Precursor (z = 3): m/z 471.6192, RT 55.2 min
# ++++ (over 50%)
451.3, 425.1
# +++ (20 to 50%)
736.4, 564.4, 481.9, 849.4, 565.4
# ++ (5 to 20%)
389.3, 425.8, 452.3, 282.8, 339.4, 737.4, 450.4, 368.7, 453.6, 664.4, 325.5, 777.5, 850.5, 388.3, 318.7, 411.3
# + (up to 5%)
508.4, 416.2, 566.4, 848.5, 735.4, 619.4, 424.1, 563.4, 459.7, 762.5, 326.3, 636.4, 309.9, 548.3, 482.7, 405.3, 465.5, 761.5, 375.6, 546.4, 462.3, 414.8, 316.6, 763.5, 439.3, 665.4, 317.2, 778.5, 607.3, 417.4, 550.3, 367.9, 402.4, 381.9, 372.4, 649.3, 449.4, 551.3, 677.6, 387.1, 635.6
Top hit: [TMTpro]-VC[Carbamidomethyl]LDGLK[TMTpro]
Match probability: 40%
Not ruled out: [TMTpro]-NMGEILK[TMTpro] 30%
Neutral mass: 1411.836 Da
Annotation for the leading candidate: 451.3 y1, 564.4 y2, 736.4 y4, 368.7 y4(2+), 339.4 b3(2+), 481.9 b6(2+), 282.8 y2(2+) or b2(2+), 425.1 b5(2+) or y5(2+), 849.4 b5 or y5, 452.3 y1 iso1, 737.4 y4 iso1

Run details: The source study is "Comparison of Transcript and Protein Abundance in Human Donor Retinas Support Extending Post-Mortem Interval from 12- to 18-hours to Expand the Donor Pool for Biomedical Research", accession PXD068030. Taxon: Homo sapiens. For digestion, trypsin was used. Setup: Orbitrap Eclipse, CID. Fragment tolerance: 0.5 m/z.